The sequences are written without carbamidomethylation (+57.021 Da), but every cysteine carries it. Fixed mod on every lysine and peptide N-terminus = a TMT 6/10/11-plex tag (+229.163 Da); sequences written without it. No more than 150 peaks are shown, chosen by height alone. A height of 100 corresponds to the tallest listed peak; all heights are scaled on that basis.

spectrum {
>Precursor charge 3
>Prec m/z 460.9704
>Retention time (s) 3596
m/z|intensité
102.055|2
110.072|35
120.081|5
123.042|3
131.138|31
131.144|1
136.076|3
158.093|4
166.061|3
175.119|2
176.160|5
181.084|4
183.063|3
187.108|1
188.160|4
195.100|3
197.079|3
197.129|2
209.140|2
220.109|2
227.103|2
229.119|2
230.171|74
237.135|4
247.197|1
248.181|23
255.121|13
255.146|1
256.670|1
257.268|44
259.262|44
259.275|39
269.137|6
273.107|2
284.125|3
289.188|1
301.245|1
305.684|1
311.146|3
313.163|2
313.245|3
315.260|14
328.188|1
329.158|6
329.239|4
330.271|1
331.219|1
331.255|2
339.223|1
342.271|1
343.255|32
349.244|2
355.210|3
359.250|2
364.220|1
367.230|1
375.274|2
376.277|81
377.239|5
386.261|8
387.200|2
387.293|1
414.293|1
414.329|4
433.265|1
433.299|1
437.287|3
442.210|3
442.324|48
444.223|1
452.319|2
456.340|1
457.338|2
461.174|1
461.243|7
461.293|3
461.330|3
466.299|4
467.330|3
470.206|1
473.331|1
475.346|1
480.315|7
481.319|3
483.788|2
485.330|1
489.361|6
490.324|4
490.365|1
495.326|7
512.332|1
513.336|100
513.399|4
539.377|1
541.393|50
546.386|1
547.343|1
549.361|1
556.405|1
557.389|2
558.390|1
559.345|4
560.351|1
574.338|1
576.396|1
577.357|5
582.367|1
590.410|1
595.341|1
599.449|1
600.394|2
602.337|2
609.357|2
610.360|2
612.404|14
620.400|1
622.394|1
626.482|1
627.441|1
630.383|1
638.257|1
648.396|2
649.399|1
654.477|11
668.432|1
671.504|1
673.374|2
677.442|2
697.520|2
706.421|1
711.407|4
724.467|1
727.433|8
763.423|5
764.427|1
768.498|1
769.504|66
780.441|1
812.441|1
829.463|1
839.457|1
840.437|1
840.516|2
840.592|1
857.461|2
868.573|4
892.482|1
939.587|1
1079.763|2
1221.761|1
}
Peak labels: y1+ at 376.28, y2+ at 513.34, y3+ at 612.40, y4+ at 727.43, y4++ at 364.22, y5+ at 840.52, y6+ at 939.59, b1+ at 343.26, b2+ at 442.32, b3+ at 541.39, b4+ at 654.48, b5+ at 769.50, b6+ at 868.57, y1-NH3+ at 359.25, y2-H2O+ at 495.33, y4-H2O++ at 355.21, a1+ at 315.26, a2+ at 414.33, a3+ at 513.40, a4+ at 626.48, VH-CO internal at 209.14, ID internal at 229.12, VH internal at 237.14, VID internal at 328.19, imm H at 110.07, intact tag at 230.17, reporter at 131.14, reporter at 131.14
Proposed peptide: IVVIDVHK
Chance of being right: 99%
Modified residues: only the fixed ones
Formula: C59[13C]8H115N13[15N]2O15
Calculated monoisotopic mass: 1379.8906 Da
Error: -0.9 ppm
Bond coverage: 7 of 7
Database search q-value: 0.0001
Protein match: Probable oxidoreductase YoaE (yoaE, C0SP82)
Protein positions: 203-210
Organism: Bacillus subtilis
Measured neutral mass: 1379.889 Da

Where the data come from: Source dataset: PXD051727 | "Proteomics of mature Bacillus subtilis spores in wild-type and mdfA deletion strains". This one is from Bacillus subtilis PY79. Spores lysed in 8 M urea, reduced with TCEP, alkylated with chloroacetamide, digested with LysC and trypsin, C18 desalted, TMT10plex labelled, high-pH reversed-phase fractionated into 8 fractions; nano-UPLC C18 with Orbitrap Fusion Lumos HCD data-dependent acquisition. Conditions of this sample: strain: PY79; material: mature spores; extract: high pH reversed-phase peptide fraction; fraction: 6. Proteins were proteolysed with trypsin.